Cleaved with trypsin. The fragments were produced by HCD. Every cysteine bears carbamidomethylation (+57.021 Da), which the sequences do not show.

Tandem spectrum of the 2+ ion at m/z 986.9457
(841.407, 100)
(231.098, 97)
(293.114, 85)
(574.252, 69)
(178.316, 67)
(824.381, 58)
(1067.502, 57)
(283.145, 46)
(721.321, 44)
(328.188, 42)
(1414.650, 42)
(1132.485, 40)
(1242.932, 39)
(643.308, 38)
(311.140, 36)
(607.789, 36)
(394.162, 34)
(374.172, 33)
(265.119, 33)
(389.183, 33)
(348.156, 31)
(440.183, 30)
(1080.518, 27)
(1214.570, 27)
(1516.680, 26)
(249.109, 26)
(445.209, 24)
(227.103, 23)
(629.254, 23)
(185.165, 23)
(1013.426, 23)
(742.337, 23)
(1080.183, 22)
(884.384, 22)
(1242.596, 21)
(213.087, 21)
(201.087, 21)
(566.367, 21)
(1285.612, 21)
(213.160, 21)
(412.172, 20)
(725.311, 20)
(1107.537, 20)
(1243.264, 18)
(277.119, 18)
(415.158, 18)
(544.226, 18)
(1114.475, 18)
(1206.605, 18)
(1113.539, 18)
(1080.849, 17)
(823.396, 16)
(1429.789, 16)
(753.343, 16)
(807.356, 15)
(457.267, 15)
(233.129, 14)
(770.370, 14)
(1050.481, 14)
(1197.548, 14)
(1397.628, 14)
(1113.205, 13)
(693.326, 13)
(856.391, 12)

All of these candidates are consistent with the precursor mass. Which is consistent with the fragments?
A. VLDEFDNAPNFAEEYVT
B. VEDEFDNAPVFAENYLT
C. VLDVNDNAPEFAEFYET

Chosen: C (VLDVNDNAPEFAEFYET).

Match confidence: 99%
Peak identities: 249.109 y2, 412.172 y3, 1132.485 y9, 213.160 b2, 328.188 b3, 770.370 b7, 841.407 b8, 1067.502 b10, 1214.570 b11, 1285.612 b12, 1414.650 b13, 231.098 y2-H2O, 394.162 y3-H2O, 1114.475 y9-H2O, 753.343 b7-NH3, 823.396 b8-H2O, 824.381 b8-NH3, 1050.481 b10-NH3, 1197.548 b11-NH3, 1397.628 b13-NH3, 185.165 a2, 348.156 int. EFA, 374.172 int. PEF, 415.158 int. NDNA, 440.183 int. EFY, 445.209 int. APEF, 574.252 int. PEFAE, 721.321 int. PEFAEF